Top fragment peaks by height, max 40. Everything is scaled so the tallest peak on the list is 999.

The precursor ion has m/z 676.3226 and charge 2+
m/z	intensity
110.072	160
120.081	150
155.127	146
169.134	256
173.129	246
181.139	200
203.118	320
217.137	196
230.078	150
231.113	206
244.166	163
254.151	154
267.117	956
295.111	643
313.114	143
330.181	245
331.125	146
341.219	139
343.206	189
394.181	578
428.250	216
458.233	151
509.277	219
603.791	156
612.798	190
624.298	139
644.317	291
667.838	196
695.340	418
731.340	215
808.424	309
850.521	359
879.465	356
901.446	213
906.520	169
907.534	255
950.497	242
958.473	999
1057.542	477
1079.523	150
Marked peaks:
  155.13 y1 +K[Label:13C(6)15N(2)]
  343.21 y3 +TS
  458.23 y4 +D
  644.32 y5 +W
  731.34 y6 +S
  901.45 y8 +GL
  958.47 y9 +G
  1057.54 y10 +V
  295.11 b2 +M[Oxidation]F
  394.18 b3 +V
  231.11 b2-CH4SO
  330.18 b3-CH4SO
  267.12 a2
  120.08 immonium F
Possible peptides:
- M[Oxidation]FVGGLSWDTSK[Label:13C(6)15N(2)] (confidence 0.90)
PTMs: oxidation on M1 and a heavy SILAC label on K12
Calculated mass: 1350.6369 Da
Precursor mass error: -4.7 ppm
Matched intensity: 49%
Cleavages seen: 8 of 11
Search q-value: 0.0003
Observed mass: 1350.631 Da

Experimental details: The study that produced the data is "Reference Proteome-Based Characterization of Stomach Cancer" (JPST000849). The origin of the sample is Homo sapiens. The sample: strain: SNU-1; material: cells; health: stomach cancer; fraction: fraction 7. Proteins were digested with trypsin. Instrument: Q Exactive (fragmentation by HCD).